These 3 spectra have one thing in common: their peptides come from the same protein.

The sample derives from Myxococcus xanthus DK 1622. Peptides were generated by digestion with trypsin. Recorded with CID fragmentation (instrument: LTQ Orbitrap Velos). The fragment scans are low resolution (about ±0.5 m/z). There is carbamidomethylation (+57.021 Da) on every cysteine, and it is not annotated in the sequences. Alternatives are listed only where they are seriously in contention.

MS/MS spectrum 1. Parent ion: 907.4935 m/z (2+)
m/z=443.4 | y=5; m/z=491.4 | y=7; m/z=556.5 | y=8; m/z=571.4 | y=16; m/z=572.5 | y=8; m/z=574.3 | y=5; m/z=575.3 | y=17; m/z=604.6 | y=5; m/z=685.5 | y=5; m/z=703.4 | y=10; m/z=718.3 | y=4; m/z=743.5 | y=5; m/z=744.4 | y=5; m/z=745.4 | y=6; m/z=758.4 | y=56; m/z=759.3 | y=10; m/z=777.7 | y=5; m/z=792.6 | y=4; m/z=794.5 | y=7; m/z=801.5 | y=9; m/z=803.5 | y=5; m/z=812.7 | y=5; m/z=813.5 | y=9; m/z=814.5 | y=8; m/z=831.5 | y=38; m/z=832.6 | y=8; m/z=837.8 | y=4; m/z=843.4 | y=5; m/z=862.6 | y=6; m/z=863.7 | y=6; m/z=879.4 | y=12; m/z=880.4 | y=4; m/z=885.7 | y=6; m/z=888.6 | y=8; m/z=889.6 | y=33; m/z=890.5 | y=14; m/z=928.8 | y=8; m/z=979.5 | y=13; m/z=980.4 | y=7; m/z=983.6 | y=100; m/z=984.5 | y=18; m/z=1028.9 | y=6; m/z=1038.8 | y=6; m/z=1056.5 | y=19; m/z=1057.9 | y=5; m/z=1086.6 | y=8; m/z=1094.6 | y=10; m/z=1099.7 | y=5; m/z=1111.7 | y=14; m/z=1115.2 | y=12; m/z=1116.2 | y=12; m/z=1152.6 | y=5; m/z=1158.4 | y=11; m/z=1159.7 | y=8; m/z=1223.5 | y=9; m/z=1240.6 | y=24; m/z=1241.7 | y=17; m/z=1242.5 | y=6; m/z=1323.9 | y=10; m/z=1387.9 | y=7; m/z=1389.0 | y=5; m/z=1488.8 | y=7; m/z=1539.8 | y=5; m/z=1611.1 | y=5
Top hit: VIITFEQPQPGLSEAGK
Probability correct: 99%
Assigned peaks:
491.4 → y5
758.4 → y8
983.6 → y10
1111.7 → y11
1240.6 → y12
1488.8 → y14
801.5 → y15^2+
574.3 → b5
703.4 → b6
831.5 → b7
1056.5 → b9
1323.9 → b12
1539.8 → b14
1094.6 → y11-NH3
1223.5 → y12-NH3
813.5 → b7-H2O
803.5 → a7
556.5 → y11^2+ or b5-H2O
759.3 → y8 13C
832.6 → b7 13C
984.5 → y10 13C
1241.7 → y12 13C

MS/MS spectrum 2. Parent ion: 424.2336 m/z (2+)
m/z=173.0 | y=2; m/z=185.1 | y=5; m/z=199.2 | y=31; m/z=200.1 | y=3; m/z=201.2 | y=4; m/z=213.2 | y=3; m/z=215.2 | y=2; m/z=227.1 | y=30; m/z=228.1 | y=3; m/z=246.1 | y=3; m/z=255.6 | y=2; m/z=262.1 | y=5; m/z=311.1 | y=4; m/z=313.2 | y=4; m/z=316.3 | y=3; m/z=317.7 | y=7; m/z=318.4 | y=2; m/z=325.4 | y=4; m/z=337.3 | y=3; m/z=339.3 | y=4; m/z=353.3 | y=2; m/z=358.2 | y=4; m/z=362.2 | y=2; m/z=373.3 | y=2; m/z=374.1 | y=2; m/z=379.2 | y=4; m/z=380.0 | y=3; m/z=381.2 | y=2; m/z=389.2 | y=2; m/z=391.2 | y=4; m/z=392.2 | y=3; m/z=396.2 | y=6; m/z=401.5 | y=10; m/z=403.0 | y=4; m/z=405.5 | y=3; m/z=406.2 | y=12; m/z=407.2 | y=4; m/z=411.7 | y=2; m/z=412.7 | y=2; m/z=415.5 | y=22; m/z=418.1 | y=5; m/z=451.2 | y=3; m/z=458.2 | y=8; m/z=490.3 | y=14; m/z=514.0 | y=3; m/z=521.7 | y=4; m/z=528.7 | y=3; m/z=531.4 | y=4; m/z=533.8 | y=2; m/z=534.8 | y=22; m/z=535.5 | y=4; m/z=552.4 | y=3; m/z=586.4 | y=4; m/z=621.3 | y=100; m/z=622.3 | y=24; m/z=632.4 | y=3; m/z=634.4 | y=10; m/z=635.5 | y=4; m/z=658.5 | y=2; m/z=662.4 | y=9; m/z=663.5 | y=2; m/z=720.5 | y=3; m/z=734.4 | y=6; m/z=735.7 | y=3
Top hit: LLMVEDK
Probability correct: 99%
Assigned peaks:
262.1 → y2
391.2 → y3
490.3 → y4
621.3 → y5
734.4 → y6
227.1 → b2
358.2 → b3
586.4 → b5
199.2 → a2
415.5 → parent-H2O^2+
622.3 → y5 13C

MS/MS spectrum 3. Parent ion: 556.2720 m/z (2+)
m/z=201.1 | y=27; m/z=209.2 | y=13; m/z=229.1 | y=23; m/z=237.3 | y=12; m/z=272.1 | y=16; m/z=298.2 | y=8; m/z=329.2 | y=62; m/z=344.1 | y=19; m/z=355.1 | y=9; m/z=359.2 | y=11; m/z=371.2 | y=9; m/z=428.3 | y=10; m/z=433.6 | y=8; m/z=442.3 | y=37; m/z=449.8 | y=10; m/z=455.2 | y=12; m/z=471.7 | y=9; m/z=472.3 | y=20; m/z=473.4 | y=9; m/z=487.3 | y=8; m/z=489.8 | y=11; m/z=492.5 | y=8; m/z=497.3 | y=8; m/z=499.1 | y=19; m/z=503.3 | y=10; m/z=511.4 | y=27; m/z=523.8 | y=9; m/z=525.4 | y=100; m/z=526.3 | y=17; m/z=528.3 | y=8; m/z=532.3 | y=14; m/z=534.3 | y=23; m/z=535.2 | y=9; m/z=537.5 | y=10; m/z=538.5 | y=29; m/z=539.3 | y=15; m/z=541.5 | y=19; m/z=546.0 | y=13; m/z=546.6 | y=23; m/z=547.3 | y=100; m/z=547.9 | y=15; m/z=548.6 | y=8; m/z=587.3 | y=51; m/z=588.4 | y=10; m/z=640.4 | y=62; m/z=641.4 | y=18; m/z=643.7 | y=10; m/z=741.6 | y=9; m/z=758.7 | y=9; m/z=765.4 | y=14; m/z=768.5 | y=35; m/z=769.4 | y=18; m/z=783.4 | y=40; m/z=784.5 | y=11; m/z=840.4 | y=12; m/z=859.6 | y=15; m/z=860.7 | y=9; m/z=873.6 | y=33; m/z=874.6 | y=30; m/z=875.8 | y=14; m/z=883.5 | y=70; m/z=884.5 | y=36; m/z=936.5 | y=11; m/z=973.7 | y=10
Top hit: DLDQDPVGPR
Probability correct: 99%
Assigned peaks:
272.1 → y2
329.2 → y3
428.3 → y4
525.4 → y5
640.4 → y6
768.5 → y7
883.5 → y8
442.3 → y8^2+
229.1 → b2
344.1 → b3
472.3 → b4
587.3 → b5
783.4 → b7
840.4 → b8
455.2 → b4-NH3
765.4 → b7-H2O
201.1 → a2
547.3 → parent-H2O^2+
473.4 → b4 13C
526.3 → y5 13C
588.4 → b5 13C
641.4 → y6 13C
769.4 → y7 13C
784.5 → b7 13C
884.5 → y8 13C

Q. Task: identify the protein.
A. ABC transporter, ATP-binding protein (MXAN_0554, Q1DEV0).

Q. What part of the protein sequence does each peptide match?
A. DLDQDPVGPR (68-77), LLMVEDK (212-218), VIITFEQPQPGLSEAGK (230-246).

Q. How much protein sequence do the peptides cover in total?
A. The covered part amounts to 34 of 310 residues (11%).